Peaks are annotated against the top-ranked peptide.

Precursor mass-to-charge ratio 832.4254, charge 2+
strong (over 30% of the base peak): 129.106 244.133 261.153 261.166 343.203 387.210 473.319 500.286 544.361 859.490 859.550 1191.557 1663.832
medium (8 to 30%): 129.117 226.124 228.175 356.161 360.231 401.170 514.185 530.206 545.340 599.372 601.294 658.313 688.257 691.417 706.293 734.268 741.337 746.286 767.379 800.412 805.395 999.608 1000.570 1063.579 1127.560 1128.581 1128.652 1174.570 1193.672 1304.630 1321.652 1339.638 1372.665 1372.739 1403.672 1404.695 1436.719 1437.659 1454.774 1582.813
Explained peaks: {"261.153": "y2+ +NK", "360.231": "y3+ +V", "473.319": "y4+ +L", "544.361": "y5+ +A", "691.417": "y6+ +F", "859.490": "y8+ +PA", "1063.579": "y10+ +GM[Oxidation]", "1321.652": "y12+ +EE", "1436.719": "y13+ +D", "228.175": "b2+ +VK", "343.203": "b3+ +D", "601.294": "b5+ +EE", "658.313": "b6+ +G", "1191.557": "b11+", "1304.630": "b12+ +L", "1403.672": "b13+ +V", "129.106": "y1-H2O+", "244.133": "y2-NH3+", "1174.570": "y11-H2O+", "1127.560": "b11-CH4SO+", "387.210": "PAFA internal", "599.372": "PAFALV internal", "1128.581": "b11-CH4SO+ iso1", "1404.695": "b13+ iso1"}
Peptide: VKDEEGM[Oxidation]PAFALVNK [almost certain]
Modified residues: oxidation on M7
Theoretical neutral mass: 1662.8287 Da
Mass error: +4.5 ppm
Intensity explained: 52%
Order not shown by the fragments: V1-K2, P8-A9, N14-K15

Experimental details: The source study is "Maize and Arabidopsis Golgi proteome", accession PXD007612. The study's record names Arabidopsis thaliana and Zea mays. The study compares the proteomes of ER and Golgi membranes isolated by flotation centrifugation from etiolated maize coleoptiles and young Arabidopsis leaves, focusing on cell wall synthesis enzymes. Maize Golgi membranes were further separated by free-flow electrophoresis into fractions to examine how the proteins are distributed across them. Protein digestion was performed with trypsin. The instrument in this experiment was TripleTOF 5600.